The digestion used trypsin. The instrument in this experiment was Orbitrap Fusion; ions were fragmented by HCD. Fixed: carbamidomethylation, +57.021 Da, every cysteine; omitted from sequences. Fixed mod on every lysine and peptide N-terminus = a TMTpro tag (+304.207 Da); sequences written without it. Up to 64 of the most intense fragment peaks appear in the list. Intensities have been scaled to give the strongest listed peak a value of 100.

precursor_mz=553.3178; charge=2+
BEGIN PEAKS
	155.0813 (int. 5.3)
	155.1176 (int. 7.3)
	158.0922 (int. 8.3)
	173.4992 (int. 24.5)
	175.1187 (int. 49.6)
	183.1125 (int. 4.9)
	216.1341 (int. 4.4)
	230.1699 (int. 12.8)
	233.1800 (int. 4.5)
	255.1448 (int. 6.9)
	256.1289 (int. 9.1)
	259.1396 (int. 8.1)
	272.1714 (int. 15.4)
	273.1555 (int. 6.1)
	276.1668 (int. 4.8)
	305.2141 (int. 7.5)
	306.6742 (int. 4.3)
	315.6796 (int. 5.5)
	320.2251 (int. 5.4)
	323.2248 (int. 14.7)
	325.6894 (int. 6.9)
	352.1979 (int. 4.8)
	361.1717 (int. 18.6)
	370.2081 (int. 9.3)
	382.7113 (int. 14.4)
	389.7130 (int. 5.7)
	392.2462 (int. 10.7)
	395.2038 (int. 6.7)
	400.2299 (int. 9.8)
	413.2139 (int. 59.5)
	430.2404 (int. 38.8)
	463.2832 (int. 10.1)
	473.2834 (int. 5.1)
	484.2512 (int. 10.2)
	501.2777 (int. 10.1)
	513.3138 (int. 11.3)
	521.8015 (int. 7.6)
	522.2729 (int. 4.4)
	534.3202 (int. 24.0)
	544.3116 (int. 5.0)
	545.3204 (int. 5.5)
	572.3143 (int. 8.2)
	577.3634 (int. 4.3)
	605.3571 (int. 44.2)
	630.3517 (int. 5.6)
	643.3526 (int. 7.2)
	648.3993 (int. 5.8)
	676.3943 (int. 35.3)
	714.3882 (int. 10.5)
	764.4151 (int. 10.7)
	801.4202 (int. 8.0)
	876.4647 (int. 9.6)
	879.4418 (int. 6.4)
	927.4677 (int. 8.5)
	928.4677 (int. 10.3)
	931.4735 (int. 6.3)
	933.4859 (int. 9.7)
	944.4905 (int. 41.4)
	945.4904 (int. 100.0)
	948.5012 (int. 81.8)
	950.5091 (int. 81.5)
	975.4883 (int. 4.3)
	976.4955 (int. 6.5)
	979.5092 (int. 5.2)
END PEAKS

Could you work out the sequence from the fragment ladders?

Precursor neutral mass is 1104.621 Da (m/z 553.3178, charge state 2+).

y-ion series, C-terminus onward, starting at 19.018 (water plus a proton):
y1 175.1187: +156.1009 = R
y2 276.1668: +101.0481 = T
y4 430.2404: +154.0736 = a gap, perhaps G + P
y5 501.2777: +71.0373 = A
y6 572.3143: +71.0366 = A
y7 643.3526: +71.0383 = A
y8 714.3882: +71.0356 = A
Step from the final y ion to the whole peptide (MH+): 391.24 = S with the terminal +304.21

b ladder as read from the N-terminus, with a proton (1.007) as the base:
b1 392.2462: +391.2389 = S with the terminal +304.21
b2 463.2832: +71.0370 = A
b3 534.3202: +71.0370 = A
b4 605.3571: +71.0369 = A
b5 676.3943: +71.0372 = A

What the steps support is SAAAA[154.0736]TR; they leave the rest open.

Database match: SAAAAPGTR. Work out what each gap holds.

154.0736: PG, 154.074 by calculation
Whole peptide: calculated 1104.621 Da, measured 1104.621.

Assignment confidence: 0.99
Peak identities: 158.0922: y1-NH3 | 175.1187: y1 | 256.1289: PGT internal | 259.1396: y2-NH3 | 276.1668: y2 | 305.2141: tag ion | 392.2462: b1 | 413.2139: y4-NH3 | 430.2404: y4 | 463.2832: b2 | 484.2512: y5-NH3 | 501.2777: y5 | 534.3202: b3 | 544.3116: precursor-H2O++ | 572.3143: y6 | 577.3634: a4 | 605.3571: b4 | 643.3526: y7 | 648.3993: a5 | 676.3943: b5 | 714.3882: y8